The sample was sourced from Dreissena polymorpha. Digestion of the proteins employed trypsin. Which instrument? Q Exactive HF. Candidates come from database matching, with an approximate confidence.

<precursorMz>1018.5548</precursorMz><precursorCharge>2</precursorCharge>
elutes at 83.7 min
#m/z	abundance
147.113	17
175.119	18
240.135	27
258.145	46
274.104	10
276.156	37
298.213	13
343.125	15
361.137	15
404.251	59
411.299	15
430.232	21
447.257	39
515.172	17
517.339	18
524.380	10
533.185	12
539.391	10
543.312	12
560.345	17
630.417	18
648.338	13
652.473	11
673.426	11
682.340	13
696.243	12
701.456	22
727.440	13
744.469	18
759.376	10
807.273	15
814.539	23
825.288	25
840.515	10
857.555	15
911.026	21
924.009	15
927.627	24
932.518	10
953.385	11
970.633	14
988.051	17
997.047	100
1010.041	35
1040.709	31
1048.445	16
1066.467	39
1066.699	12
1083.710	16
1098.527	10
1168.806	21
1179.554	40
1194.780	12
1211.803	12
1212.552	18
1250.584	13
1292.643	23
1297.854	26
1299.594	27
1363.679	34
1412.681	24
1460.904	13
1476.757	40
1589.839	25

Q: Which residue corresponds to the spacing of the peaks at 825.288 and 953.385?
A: For a gap of 128.097, the match is lysine (K), with residue mass 128.095.

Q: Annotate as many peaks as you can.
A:
- y1, 147.113
- y2-H2O, 258.145
- b3, 274.104
- y2, 276.156
- internal LLA, 298.213
- b4-H2O, 343.125
- b4, 361.137
- internal LLLA, 411.299
- y3-NH3, 430.232
- y3, 447.257
- b6-H2O, 515.172
- b6, 533.185
- y4-NH3, 543.312
- y4, 560.345
- y5, 673.426
- b13^2, 682.340
- b7, 696.243
- y6-NH3, 727.440
- y6, 744.469
- b8-H2O, 807.273
- b8, 825.288
- y7-NH3, 840.515
- y7, 857.555
- y16-NH3^2, 924.009
- y16^2, 932.518
- b9, 953.385
- y8, 970.633
- precursor-NH3^2, 1010.041
- b10-H2O, 1048.445
- b10, 1066.467
- y9-NH3, 1066.699
- y9, 1083.710
- b11, 1179.554
- y10-NH3, 1194.780
- y10, 1211.803
- b12, 1292.643
- b13, 1363.679
- b14, 1476.757
- b15, 1589.839

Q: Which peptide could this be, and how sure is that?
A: GDTSGDYEKLLLALIK(+43.01)EK [90%]

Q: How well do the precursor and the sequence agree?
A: Theory gives m/z 1018.5491; the error is then +5.6 ppm.